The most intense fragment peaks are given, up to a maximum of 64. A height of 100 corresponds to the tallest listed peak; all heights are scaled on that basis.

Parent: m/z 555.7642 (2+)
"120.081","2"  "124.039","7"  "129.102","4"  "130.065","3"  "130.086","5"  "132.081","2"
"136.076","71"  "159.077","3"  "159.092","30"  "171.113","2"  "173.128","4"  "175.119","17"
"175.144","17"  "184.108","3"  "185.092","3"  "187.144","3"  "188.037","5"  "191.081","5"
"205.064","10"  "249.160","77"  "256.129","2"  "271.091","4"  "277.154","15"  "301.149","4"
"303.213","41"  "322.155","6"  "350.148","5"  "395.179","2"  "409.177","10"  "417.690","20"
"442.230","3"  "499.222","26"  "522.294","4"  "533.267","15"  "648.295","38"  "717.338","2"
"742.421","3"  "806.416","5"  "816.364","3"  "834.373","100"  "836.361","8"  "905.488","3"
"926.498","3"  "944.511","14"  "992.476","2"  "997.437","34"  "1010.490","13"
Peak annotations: 175.119 = y1 +R | 303.213 = y2 +K | 533.267 = y4 +DD | 648.295 = y5 +D | 834.373 = y6 +W | 417.690 = y6²⁺ | 997.437 = y7 +Y | 499.222 = y7²⁺ | 277.154 = b2 +IY | 816.364 = y6-H2O | 409.177 = y6-NH3²⁺ | 249.160 = a2 | 322.155 = int(YW-CO) | 350.148 = int(YW) | 136.076 = immonium Y | 159.092 = immonium W
Putative IDs: {"IYWDDDKR": 0.99}
Modified residues: none | Chemical formula: C50H71N13O16 | Precursor error: -0.3 ppm | Cleavages seen: 6 of 7 | Protein: Immunoglobulin heavy variable V8-12 (Ighv8-12, A0A0G2JDE1) | Location: 72-79 | Organism: Mus musculus | Measured neutral mass: 1109.514 Da | Cleavage: one end was not made by the enzyme | Order taken from the database: none

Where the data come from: This one is from Mus musculus. Sample details: material: brain. Enzyme: trypsin. MS/MS acquired on Q Exactive.